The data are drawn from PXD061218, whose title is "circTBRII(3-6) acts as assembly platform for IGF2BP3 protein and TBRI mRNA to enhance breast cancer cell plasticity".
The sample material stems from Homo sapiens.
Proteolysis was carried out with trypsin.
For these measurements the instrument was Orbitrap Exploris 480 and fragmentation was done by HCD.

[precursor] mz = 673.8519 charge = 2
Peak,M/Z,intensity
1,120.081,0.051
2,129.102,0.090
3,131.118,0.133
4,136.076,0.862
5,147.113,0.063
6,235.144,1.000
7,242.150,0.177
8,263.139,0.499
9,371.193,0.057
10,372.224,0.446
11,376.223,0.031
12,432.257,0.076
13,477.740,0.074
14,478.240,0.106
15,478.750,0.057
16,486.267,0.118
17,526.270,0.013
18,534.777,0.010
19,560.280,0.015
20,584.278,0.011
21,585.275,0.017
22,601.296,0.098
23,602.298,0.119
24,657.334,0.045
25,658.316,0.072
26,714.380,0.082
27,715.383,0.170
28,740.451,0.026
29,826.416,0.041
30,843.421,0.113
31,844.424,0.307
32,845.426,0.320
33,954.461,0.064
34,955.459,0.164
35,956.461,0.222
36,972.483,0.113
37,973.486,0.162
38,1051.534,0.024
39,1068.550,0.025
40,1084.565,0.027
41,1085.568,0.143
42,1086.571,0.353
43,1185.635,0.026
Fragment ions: 235.144: a2, 136.076: imm. Y, 263.139: b2, 372.224: y4, 242.150: LQ internal, 486.267: y5, 843.421: y8, 601.296: y6, 129.102: y1-H2O, 714.380: y7, 954.461: y9-NH3, 147.113: y1, 371.193: LQE internal, 376.223: b3, 1084.565: y10
Putative peptide: YVLQELDNPGAK 0.99
Mods: none; Calculated monoisotopic mass: 1345.6878 Da; Mass error: +1.1 ppm; Explained intensity: 56%; Bonds covered: 8 of 11; Source protein: X-ray repair cross-complementing protein 6 (XRCC6, P12956); Location: 103-114; Organism: Homo sapiens; Specificity: one end was not made by the enzyme